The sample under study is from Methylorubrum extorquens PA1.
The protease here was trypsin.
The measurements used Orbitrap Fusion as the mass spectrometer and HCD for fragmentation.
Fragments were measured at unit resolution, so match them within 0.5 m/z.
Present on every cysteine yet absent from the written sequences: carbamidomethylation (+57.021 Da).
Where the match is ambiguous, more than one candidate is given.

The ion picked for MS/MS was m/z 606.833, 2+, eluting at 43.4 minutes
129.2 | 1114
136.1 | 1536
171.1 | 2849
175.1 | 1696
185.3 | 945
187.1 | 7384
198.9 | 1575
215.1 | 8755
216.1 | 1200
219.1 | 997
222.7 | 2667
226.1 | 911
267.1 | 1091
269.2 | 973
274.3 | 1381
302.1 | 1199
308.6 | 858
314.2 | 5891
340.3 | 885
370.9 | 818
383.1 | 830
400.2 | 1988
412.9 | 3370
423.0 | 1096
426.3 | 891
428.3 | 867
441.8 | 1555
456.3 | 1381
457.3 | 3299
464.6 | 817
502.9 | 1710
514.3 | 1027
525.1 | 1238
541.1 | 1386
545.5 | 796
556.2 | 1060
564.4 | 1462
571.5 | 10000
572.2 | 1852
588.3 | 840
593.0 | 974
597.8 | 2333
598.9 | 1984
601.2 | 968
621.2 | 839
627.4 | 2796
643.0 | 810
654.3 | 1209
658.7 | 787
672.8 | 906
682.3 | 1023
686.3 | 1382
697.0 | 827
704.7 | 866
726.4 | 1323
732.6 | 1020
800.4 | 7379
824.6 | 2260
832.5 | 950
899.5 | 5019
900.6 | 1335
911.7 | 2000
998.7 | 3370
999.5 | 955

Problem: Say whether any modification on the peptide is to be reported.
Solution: No, none to report.

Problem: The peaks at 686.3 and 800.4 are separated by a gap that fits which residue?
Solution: The interval measures 114.1 and matches asparagine (N), residue mass 114.0.

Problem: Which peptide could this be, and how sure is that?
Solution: TLVVNDPAEVR (confident, 99%)

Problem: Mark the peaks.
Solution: 175.1 (y1); 187.1 (a2); 215.1 (b2); 274.3 (y2); 314.2 (b3); 456.3 (y4-H2O); 457.3 (y4-NH3); 571.5 (y5); 597.8 (precursor-H2O(2+)); 686.3 (y6); 800.4 (y7); 899.5 (y8); 900.6 (y8 isotope); 998.7 (y9); 999.5 (y9 isotope)

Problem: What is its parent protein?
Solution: Glutathione synthetase (gshB, A0AAX3WL19), residues 110 to 120.